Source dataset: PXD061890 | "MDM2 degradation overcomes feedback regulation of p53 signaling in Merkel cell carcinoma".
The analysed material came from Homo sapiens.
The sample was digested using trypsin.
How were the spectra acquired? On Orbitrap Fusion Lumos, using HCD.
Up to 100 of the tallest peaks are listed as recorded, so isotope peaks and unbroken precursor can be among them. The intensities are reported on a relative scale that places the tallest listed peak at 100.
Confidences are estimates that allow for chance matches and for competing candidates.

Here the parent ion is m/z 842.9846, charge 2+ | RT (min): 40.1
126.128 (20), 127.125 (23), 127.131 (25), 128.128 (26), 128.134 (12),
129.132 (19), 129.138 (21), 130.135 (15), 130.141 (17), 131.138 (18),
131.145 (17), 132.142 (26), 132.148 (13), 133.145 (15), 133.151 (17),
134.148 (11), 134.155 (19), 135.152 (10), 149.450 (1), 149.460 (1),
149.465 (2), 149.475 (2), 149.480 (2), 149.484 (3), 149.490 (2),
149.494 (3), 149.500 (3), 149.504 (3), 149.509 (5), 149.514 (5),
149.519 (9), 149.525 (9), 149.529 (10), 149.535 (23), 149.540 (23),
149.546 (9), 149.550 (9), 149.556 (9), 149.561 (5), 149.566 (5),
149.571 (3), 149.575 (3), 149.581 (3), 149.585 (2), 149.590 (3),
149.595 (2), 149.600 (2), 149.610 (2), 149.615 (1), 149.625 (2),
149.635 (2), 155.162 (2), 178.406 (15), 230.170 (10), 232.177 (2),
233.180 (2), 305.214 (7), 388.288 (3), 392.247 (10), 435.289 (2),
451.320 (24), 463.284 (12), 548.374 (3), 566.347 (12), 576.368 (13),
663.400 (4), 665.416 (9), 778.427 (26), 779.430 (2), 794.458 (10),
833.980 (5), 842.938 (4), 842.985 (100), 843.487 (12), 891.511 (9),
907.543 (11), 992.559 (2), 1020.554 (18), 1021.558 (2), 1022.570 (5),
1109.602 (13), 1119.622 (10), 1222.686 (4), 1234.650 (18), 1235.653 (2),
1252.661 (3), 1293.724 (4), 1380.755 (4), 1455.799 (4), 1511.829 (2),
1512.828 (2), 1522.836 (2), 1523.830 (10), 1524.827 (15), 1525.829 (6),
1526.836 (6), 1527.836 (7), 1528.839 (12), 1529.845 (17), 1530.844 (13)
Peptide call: [TMTpro]-SAISDIEVDK[TMTpro]
Posterior probability: 99%
Chemical formula: C61[13C]14H127N13[15N]4O25
Calculated mass: 1683.9540 Da
Precursor error: +0.4 ppm
Share of listed intensity explained: 68%
Bond coverage: 9 of 9
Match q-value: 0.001
Protein's organism: Homo sapiens
Termini: one end was not made by the enzyme
Fragment matches:
reporter	126.13
reporter	127.13
reporter	127.13
reporter	128.13
reporter	128.13
reporter	129.13
reporter	129.14
reporter	130.14
reporter	130.14
reporter	131.14
reporter	131.15
reporter	132.14
reporter	132.15
reporter	133.15
reporter	133.15
reporter	134.15
reporter	134.16
reporter	135.15
tag ion	305.21
b1	392.25
a2	435.29
y1	451.32
b2	463.28
a3	548.37
y2	566.35
b3	576.37
b4	663.40
y3	665.42
b5	778.43
b5 isotope	779.43
y4	794.46
prec-18^2	833.98
prec^2	842.99
prec^2 isotope	843.49
b6	891.51
y5	907.54
a7	992.56
b7	1020.55
b7 isotope	1021.56
y6	1022.57
y7	1109.60
b8	1119.62
y8	1222.69
b9	1234.65
b9 isotope	1235.65
y9	1293.72